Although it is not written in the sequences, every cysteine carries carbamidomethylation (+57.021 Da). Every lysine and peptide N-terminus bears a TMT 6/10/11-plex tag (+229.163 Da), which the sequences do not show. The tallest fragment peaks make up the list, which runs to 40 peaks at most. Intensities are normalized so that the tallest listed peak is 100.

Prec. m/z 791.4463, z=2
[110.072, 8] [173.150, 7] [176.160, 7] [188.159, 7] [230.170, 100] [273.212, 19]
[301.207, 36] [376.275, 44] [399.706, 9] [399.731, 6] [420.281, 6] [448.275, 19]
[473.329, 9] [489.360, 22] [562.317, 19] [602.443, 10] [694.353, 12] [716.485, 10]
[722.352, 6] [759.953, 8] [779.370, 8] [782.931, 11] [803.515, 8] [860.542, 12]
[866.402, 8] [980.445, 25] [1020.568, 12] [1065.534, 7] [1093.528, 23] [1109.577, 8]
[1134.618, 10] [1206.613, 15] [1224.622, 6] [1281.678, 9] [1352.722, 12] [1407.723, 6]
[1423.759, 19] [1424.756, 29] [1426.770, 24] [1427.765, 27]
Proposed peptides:
  AFNCGSNLLK - 99%
Calculated monoisotopic mass: 1580.8750 Da
Precursor mass error: +1.9 ppm
Explained intensity: 70%
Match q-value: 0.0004
Neutral mass: 1580.878 Da
Residues whose order the peaks leave open: none
Fragment ions: 376.275 [y1], 489.360 [y2], 602.443 [y3], 716.485 [y4], 803.515 [y5], 860.542 [y6], 1020.568 [y7], 1134.618 [y8], 1281.678 [y9], 301.207 [b1], 448.275 [b2], 562.317 [b3], 722.352 [b4], 779.370 [b5], 866.402 [b6], 980.445 [b7], 1093.528 [b8], 1206.613 [b9], 273.212 [a1], 420.281 [a2], 694.353 [a4], 1065.534 [a8], 782.931 [p-17(2+)], 230.170 [intact tag]

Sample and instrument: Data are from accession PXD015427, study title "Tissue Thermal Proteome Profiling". organism=Rattus norvegicus. Protein cleavage by trypsin. Instrument: Q Exactive (fragmentation by HCD).